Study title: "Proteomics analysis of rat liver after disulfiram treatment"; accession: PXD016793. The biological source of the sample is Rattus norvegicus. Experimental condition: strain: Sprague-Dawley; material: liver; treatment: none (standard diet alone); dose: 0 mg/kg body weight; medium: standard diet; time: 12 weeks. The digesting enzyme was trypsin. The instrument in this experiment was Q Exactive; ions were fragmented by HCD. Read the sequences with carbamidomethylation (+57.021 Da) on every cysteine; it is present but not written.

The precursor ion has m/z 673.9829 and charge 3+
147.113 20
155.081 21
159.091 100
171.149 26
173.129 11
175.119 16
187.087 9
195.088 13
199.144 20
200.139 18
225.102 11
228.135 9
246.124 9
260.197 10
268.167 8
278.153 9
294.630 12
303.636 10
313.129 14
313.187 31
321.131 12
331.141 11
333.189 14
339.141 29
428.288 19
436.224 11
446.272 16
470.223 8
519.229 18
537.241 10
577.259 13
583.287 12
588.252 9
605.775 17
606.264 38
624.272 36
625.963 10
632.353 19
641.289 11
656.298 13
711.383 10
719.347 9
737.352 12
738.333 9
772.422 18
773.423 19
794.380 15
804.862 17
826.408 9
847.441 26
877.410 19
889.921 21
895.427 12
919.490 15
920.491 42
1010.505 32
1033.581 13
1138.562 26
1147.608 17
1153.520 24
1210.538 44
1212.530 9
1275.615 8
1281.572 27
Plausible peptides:
#1 SGPGLSDMHQYSQWLASR (very strong)
Modifications: none; Monoisotopic mass: 2018.9269 Da; Precursor mass error: +0.0 ppm; Bond coverage: 11 of 17; Protein: Similar to growth arrest-specific protein 2-mouse (Predicted), isoform CRA_b (Gas2, A6JBH5)
Assignments:
175.119: y1
333.189: y3
446.272: y4
632.353: y5
847.441: y7
1010.505: y8
1138.562: y9
1275.615: y10
804.862: y13^2
889.921: y15^2
625.963: y16^3
268.167: int(PGL)
470.223: int(PGLSD)
159.091: immonium W